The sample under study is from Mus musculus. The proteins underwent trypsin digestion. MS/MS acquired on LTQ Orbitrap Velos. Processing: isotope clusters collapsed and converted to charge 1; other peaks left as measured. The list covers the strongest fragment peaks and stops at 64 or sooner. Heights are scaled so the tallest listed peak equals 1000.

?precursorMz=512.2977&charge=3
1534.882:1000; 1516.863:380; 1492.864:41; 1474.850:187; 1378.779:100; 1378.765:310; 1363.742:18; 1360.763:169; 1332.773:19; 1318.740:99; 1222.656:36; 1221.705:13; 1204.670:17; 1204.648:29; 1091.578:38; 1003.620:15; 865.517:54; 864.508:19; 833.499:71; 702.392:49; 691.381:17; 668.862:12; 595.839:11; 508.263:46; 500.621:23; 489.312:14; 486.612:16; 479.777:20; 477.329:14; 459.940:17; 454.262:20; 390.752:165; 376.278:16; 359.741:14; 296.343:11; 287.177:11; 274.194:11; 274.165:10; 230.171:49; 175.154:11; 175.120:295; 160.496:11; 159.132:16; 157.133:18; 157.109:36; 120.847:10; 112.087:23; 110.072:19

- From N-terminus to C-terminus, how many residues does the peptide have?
  Number of residues: 8.

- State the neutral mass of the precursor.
  Using (m/z − 1.00728) × 3, the mass is 1533.871 Da.

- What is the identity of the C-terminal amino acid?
  It is arginine (R).

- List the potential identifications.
  [TMT6plex]-MK[TMT6plex]DEELRR - near certain

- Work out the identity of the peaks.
  112.087 imm R-NH3, 157.109 y1-H2O, 175.120 y1, 230.171 cleaved tag, 287.177 y4²⁺, 359.741 b2²⁺, 702.392 y5, 833.499 b3, 1091.578 b5, 1204.670 b6, 1332.773 a7, 1360.763 b7, 1534.882 p

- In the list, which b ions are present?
  b2, b3, b5, b6 and b7.

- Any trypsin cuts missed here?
  Count: 2. Location: after K2 and R7.

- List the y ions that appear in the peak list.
  y1, y4 and y5.

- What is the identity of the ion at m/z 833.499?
  The peak at m/z 833.499 is b3: the first 3 residues (MKD), charge 1+.